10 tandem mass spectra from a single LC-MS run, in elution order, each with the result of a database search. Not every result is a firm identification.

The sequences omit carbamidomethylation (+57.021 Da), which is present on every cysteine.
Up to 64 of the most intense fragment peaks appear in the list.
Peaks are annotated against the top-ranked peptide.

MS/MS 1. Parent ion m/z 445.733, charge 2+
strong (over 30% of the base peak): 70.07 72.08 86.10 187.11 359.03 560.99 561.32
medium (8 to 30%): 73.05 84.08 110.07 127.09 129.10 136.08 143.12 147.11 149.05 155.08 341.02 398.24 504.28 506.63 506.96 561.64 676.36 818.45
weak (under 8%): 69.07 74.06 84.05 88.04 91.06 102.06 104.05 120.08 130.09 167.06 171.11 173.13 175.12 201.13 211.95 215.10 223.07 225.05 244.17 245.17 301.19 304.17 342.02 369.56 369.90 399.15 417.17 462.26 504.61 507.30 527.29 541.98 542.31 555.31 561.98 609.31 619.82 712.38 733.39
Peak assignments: y1 = 147.11; y4 = 462.26; y5 = 561.32; y6 = 676.36; b2 = 215.10; y1-H2O = 129.10; y1-NH3 = 130.09; a1 = 88.04; a2 = 187.11; imm V = 72.08; imm K-NH3 = 84.08; imm L/I = 86.10
ID: DVDVDSIK
Confidence in the match: possible, 55%
Could also be: none

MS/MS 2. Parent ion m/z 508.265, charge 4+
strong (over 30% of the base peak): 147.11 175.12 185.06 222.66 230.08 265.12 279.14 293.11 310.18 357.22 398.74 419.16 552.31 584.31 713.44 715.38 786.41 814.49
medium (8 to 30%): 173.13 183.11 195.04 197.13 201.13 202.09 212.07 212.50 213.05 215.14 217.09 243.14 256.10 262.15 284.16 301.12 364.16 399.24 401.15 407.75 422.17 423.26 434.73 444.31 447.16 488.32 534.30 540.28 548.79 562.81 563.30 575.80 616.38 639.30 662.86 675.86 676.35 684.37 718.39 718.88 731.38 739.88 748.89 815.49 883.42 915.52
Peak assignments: y1 = 175.12; y3 = 444.31; y3++ = 222.66; y6 = 731.38; y7++ = 434.73; y9++ = 548.79; y10++ = 584.31; y12++ = 684.37; b2 = 293.11; y9-NH3++ = 540.28; y10-NH3++ = 575.80; y12-NH3++ = 675.86; y13-NH3++ = 739.88; a2 = 265.12
ID: YEELQSLAGK(+43.01)HGDDLRR
Confidence in the match: probable, 85%
Could also be: none
Molecular formula: C85H136N28O30
Monoisotopic mass: 2028.9977 Da
Backbone bonds with an ion: 8 of 16
Protein's organism: Homo sapiens

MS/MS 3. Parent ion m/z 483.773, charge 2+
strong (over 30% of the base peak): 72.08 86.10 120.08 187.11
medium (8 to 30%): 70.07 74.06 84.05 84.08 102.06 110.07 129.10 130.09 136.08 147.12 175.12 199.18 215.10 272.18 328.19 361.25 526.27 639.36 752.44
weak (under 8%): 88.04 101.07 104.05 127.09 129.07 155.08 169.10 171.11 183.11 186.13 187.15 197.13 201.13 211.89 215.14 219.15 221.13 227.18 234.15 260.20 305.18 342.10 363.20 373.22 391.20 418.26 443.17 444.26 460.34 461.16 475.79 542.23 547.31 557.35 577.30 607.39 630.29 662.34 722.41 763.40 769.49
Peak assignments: y1 = 175.12; y3 = 363.20; y4 = 526.27; y5 = 639.36; y6 = 752.44; b2 = 215.10; b3 = 328.19; a1 = 88.04; a2 = 187.11; int LL-CO = 199.18; int LL = 227.18; imm V = 72.08; imm T = 74.06; imm L/I = 86.10; imm Y = 136.08
ID: DVLLYTSR
Confidence in the match: confident, 98%
Could also be: none
Molecular formula: C43H71N11O14
Monoisotopic mass: 965.5182 Da
Backbone bonds with an ion: 5 of 7
Protein's organism: Homo sapiens

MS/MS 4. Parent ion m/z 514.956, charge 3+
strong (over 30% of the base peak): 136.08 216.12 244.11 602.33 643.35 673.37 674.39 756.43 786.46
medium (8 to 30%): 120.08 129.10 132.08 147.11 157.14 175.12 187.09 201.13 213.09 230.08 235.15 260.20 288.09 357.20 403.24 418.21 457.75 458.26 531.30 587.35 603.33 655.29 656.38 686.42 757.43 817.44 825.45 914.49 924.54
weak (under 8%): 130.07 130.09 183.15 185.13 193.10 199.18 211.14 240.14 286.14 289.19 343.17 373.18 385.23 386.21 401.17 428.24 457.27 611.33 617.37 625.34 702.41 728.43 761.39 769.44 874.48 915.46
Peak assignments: y1 = 147.11; y2 = 260.20; y5 = 603.33; y6 = 702.41; y7 = 817.44; y8 = 914.49; y8++ = 457.75; b4 = 428.24; y1-H2O = 129.10; y1-NH3 = 130.09; b6-NH3 = 611.33
ID: APKMSLPDVDLDLK isolated at M+1
Confidence in the match: probable, 90%
Could also be: none
Molecular formula: C68H116N16O22S
Monoisotopic mass: 1540.8171 Da
Backbone bonds with an ion: 7 of 13
Protein's organism: Homo sapiens

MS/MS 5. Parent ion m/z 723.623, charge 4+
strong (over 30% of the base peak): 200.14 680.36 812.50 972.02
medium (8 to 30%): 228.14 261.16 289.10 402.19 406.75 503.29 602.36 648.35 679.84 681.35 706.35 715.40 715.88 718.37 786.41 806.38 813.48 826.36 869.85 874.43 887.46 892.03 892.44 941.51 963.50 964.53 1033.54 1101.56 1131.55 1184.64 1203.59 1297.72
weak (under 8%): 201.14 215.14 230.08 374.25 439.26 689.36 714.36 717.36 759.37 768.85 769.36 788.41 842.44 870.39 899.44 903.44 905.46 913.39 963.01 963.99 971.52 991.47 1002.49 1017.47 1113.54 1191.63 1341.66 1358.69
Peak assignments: none made
ID: unassigned

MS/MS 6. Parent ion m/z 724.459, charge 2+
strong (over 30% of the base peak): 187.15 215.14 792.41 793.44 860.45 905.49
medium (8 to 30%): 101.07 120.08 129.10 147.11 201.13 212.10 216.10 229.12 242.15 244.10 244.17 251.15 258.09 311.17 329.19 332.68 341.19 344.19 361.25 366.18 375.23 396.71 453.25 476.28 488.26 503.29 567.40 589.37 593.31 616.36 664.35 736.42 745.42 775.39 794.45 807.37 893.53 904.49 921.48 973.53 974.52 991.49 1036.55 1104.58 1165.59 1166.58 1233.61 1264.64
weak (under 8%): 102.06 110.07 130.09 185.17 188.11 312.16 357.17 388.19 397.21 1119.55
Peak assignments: y1 = 147.11; y5 = 567.40; b2 = 242.15; b3 = 329.19; y1-H2O = 129.10; y1-NH3 = 130.09; b3-H2O = 311.17; imm Q = 101.07
ID: LQSLLTPQPPLLK
Confidence in the match: likely, 70%
Could also be: none

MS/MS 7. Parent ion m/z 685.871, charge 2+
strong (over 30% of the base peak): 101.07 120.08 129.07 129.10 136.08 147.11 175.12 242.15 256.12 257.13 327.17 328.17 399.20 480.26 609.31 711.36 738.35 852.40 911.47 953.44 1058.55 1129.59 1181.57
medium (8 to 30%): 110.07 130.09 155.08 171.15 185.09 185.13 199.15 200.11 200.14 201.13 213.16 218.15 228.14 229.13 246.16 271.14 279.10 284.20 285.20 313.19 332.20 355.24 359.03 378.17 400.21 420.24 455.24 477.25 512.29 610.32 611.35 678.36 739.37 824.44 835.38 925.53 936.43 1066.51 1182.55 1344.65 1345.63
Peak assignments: y1 = 147.11; y2 = 218.15; y4 = 420.24; y6 = 711.36; y7 = 824.44; y8 = 911.47; y9 = 1058.55; y10 = 1129.59; b2 = 129.07; b3 = 242.15; b4 = 313.19; y1-H2O = 129.10; y1-NH3 = 130.09; y2-NH3 = 201.13; a2 = 101.07; int LAF = 332.20; imm F = 120.08; imm Y = 136.08
ID: AGLAFSLYQAMAK
Confidence in the match: confident, 99%
Could also be: none
Molecular formula: C63H99N15O17S
Monoisotopic mass: 1369.7064 Da
Backbone bonds with an ion: 9 of 12
Protein's organism: Homo sapiens

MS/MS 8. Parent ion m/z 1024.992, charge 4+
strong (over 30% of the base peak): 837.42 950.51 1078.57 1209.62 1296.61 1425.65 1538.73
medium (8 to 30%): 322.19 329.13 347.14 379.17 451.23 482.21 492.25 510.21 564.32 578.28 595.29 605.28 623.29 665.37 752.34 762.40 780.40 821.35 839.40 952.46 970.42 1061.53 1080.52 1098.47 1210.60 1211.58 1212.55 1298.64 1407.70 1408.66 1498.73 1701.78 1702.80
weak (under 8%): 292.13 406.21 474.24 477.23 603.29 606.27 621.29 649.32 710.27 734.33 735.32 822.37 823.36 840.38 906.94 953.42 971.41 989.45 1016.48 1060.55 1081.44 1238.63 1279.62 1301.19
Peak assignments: y5 = 477.23; y6 = 578.28; y7 = 649.32; y8 = 762.40; y12 = 1238.63; y14 = 1498.73; b19++ = 989.45
ID: SN(+0.98)NTSKPSHSVDAHTAEVNCLSFNPYSEFILATGSADK
Confidence in the match: unlikely, 20%
Could also be: SNNTSKPSHSVDAHTAEVN(+0.98)CLSFNPYSEFILATGSADK - unlikely, 15%; SNN(+0.98)TSKPSHSVDAHTAEVNCLSFNPYSEFILATGSADK - unlikely, 15%

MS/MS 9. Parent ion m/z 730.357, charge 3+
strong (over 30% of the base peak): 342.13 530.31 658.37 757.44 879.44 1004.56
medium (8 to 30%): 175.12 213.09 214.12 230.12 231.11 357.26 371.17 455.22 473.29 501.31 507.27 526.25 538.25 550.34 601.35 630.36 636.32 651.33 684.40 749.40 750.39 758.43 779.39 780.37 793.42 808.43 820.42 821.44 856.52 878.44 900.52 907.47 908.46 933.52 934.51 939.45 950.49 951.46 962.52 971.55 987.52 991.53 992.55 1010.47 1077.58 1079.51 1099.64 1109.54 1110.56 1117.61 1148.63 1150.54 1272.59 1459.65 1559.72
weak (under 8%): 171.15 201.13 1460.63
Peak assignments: none made
ID: no confident match

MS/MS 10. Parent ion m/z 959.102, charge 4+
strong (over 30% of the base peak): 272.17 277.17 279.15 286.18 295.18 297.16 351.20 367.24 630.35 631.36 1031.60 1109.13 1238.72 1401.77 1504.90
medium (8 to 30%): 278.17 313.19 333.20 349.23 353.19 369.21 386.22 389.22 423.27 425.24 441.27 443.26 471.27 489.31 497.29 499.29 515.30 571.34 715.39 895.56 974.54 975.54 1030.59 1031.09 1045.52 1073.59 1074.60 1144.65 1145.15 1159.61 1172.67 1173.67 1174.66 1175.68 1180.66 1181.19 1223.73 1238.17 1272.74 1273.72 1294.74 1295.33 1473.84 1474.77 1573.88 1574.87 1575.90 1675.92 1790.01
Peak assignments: none made
ID: unassigned

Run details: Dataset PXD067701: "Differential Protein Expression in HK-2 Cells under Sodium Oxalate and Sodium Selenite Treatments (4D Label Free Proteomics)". The biological material was derived from Homo sapiens. enzyme=trypsin. Note that the data were acquired on Q Exactive with HCD fragmentation.